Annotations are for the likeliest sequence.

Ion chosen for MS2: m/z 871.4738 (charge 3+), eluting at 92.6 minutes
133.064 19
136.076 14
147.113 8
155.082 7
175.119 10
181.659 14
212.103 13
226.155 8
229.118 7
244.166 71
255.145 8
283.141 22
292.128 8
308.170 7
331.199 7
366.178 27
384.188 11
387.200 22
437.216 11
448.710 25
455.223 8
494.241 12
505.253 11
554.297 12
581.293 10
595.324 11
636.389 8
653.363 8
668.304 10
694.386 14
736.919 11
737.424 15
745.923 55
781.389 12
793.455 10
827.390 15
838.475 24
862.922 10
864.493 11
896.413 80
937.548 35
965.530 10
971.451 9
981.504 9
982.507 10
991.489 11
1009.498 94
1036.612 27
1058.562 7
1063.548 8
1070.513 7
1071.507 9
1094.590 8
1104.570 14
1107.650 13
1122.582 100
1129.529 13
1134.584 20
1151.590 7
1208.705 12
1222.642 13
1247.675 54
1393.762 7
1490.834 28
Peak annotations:
* 147.113 = y1
* 244.166 = y2
* 636.389 = y6
* 737.424 = y7
* 838.475 = y8
* 937.548 = y9
* 1036.612 = y10
* 1107.650 = y11
* 1208.705 = y12
* 1393.762 = y15
* 1490.834 = y16
* 745.923 = y16^2
* 308.170 = b3
* 212.103 = b4^2
* 494.241 = b5
* 668.304 = b7
* 781.389 = b8
* 896.413 = b9
* 448.710 = b9^2
* 1009.498 = b10
* 505.253 = b10^2
* 1122.582 = b11
* 226.155 = y2-H2O
* 736.919 = y16-H2O^2
* 793.455 = y17-H2O^2
* 991.489 = b10-H2O
* 1104.570 = b11-H2O
* 981.504 = a10
* 1094.590 = a11
* 155.082 = int PG
* 229.118 = int LD
* 283.141 = int PGGA
* 384.188 = int PGGAT
* 455.223 = int PGGATA
* 982.507 = a10+i
Possible peptides:
- IGHDASSLDLLPGGATAVVTTHAAIPK 0.99
Mods: none
Chemical formula: C115H190N32O37
Precursor mass error: +1.0 ppm
Matched intensity: 67%
Backbone bonds with an ion: 18 of 26
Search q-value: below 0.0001
Stretches of unproven order: I1-H3, G13-A15, H22-I25

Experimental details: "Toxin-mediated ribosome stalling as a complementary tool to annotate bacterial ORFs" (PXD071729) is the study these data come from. Taxonomy: Mycobacterium tuberculosis H37Rv. The digest was prepared with trypsin. Instrument of acquisition: Orbitrap Eclipse.